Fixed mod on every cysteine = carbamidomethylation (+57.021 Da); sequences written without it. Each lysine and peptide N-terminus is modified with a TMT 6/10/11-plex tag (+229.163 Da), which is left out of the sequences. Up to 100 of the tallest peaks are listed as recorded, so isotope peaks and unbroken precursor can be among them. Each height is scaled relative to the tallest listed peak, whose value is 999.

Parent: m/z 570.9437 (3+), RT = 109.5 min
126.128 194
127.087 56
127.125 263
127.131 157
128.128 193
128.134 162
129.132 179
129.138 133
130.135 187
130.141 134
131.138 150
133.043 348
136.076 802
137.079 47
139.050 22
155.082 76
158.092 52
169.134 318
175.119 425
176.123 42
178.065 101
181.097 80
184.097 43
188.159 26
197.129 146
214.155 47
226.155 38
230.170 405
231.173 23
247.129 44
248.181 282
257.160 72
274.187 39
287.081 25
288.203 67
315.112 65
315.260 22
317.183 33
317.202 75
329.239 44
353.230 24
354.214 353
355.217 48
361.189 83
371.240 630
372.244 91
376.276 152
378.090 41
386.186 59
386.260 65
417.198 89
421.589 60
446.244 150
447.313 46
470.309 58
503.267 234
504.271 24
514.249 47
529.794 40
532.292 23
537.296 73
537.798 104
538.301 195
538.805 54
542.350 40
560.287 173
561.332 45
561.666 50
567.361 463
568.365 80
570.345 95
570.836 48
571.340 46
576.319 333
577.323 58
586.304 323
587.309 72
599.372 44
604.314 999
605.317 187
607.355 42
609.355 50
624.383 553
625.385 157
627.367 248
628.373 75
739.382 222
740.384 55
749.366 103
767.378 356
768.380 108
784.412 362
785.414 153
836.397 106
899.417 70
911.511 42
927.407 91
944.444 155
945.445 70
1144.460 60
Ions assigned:
* 175.119 = y1
* 274.187 = y2
* 371.240 = y3
* 470.309 = y4
* 567.361 = y5
* 624.383 = y6
* 784.412 = y7
* 944.444 = y8
* 317.202 = b1
* 446.244 = b2
* 503.267 = b3
* 604.314 = b4
* 767.378 = b5
* 927.407 = b6
* 1144.460 = b8
* 158.092 = y1-NH3
* 257.160 = y2-NH3
* 353.230 = y3-H2O
* 354.214 = y3-NH3
* 607.355 = y6-NH3
* 586.304 = b4-H2O
* 749.366 = b5-H2O
* 576.319 = a4
* 739.382 = a5
* 899.417 = a6
* 127.087 = GP-CO internal
* 155.082 = GP internal
* 169.134 = PV-CO internal
* 197.129 = PV internal
* 315.112 = CGP internal
* 378.090 = CCG internal
* 133.043 = immonium C(cam)
* 136.076 = immonium Y
* 230.170 = tag ion
* 126.128 = reporter
* 127.125 = reporter
* 127.131 = reporter
* 128.128 = reporter
* 128.134 = reporter
* 129.132 = reporter
* 129.138 = reporter
* 130.135 = reporter
* 130.141 = reporter
* 131.138 = reporter
* 137.079 = immonium Y iso1
* 176.123 = y1 iso1
* 231.173 = tag ion iso1
* 355.217 = y3-NH3 iso1
* 372.244 = y3 iso1
* 504.271 = b3 iso1
* 568.365 = y5 iso1
* 577.323 = a4 iso1
* 587.309 = b4-H2O iso1
* 605.317 = b4 iso1
* 625.385 = y6 iso1
* 740.384 = a5 iso1
* 768.380 = b5 iso1
* 785.414 = y7 iso1
* 945.445 = y8 iso1
Candidate peptides:
  SEGTYCCGPVPVR (very strong)
Chemical formula: C69[13C]4H116N19[15N]O23S2
Source protein: Protein-glutamine gamma-glutamyltransferase 2 (TGM2, P21980)
Position in protein: 365-377

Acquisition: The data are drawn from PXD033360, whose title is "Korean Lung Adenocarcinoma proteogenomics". Species: Homo sapiens. Experimental condition: material: lung tissue; clinical group: never-smoker lung adenocarcinoma without EGFR or ALK alteration; extract: tryptic peptides, high-pH reversed-phase fraction, global proteome; fraction: 23. Digestion was done with trypsin. MS2 spectra: HCD, acquired on Q Exactive.